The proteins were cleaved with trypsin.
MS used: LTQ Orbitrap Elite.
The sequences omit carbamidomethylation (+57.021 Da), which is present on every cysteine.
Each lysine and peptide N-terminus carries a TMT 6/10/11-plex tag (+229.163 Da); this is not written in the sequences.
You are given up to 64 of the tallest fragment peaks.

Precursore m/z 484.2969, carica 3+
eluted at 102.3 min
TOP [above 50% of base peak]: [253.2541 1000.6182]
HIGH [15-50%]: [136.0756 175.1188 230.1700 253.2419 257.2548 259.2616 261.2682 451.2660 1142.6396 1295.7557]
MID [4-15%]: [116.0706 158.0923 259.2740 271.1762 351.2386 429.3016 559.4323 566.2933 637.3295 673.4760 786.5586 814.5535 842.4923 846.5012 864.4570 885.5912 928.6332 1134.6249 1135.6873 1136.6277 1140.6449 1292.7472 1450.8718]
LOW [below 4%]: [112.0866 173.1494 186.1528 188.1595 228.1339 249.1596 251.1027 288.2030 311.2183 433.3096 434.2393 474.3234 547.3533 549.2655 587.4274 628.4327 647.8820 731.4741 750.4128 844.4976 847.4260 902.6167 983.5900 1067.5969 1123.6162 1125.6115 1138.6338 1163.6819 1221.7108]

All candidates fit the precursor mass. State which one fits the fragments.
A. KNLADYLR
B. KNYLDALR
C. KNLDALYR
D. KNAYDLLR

Answer A: KNLADYLR.

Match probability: 0.99
Ion assignments:
112.0866  Imm-R-NH3
136.0756  Imm-Y
158.0923  y1-NH3
175.1188  y1
230.1700  whole tag
271.1762  y2-NH3
288.2030  y2
351.2386  b2++
434.2393  y3-NH3
451.2660  y3
549.2655  y4-NH3
559.4323  a1
566.2933  y4
587.4274  b1
637.3295  y5
673.4760  a2
750.4128  y6
786.5586  a3
814.5535  b3
847.4260  y7-NH3
864.4570  y7
885.5912  b4
983.5900  b5-NH3
1000.6182  b5
1135.6873  a6
1163.6819  b6
1450.8718  p